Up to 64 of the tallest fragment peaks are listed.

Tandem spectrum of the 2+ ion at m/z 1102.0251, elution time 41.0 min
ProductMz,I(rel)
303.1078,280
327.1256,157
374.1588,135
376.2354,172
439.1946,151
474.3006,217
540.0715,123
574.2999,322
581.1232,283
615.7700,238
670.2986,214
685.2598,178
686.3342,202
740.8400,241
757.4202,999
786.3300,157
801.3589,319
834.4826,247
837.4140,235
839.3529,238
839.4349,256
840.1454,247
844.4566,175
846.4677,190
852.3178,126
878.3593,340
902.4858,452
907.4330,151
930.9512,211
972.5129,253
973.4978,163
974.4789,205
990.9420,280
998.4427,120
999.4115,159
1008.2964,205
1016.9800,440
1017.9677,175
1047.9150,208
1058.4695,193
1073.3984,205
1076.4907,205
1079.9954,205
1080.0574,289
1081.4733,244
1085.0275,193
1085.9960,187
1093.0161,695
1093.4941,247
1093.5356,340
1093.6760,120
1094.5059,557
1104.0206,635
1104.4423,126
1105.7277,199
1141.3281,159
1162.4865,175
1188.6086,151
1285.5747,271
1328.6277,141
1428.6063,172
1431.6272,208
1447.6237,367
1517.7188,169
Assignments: y4 (474.3006), y7 +PGE (757.4202), y8 +S (844.4566), y10 +AG (972.5129), y15 (1517.7188), y19++ (1016.9800), b6 (686.3342), b7 +D (801.3589), b9-H2O (998.4427), b9-NH3 (999.4115), b14-H2O (1428.6063), p-H2O++ (1093.0161), p-NH3++ (1093.4941)
Top hit: VAC(pam)QVNDNTNTAGSPGEVLSR [0.90]
Error: +1.0 ppm; Bonds covered: 7 of 20; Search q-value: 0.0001; Protein match: Transformation/transcription domain-associated protein (TRRAP, Q9Y4A5); Protein positions: 2104-2124; Observed mass: 2202.036 Da; Residues whose order the peaks leave open: V1-A2, C3-N6, N8-T11, A12-G13, P15-E17, V18-R21

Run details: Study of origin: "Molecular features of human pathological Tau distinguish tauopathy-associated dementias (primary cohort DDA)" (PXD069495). The sample was sourced from Homo sapiens. Recorded for this sample: material: cerebral cortex; clinical group: chronic traumatic encephalopathy; extract: sarkosyl-insoluble fraction. Protease: trypsin. Acquired on timsTOF Pro.